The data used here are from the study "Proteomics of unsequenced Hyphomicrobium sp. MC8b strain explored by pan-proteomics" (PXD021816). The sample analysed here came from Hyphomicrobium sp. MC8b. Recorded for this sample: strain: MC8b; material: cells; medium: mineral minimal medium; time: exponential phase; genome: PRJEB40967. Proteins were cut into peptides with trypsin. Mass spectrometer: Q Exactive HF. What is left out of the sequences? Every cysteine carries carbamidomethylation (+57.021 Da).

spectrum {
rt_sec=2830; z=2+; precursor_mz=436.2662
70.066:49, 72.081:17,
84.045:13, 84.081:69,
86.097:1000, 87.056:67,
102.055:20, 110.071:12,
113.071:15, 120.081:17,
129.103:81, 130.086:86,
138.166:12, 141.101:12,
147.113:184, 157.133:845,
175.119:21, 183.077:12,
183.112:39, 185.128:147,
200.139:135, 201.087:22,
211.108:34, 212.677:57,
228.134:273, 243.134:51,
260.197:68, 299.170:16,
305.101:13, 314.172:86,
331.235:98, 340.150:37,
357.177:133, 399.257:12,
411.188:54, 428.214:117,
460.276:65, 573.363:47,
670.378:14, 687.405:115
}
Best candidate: ALNLEALK (50%) / ALNLEAIK (50%)
Leucine and isoleucine cannot be told apart here.
Identified fragments (best match): y1 +K (147.113); y2 +L (260.197); y3 +A (331.235); y4 +E (460.276); y5 +L (573.363); y6 +N (687.405); b2 +AL (185.128); b3 +N (299.170); y1-H2O (129.103); y1-NH3 (130.086); y6-NH3 (670.378); a2 (157.133); internal EA-H2O (183.077); internal LN-CO (200.139); internal EA (201.087); internal LN (228.134); internal LE (243.134); internal LEA (314.172); internal NLE (357.177); internal NLEA (428.214); immonium E-H2O (84.045); immonium K-NH3 (84.081); immonium L/I (86.097); immonium N (87.056); immonium E (102.055)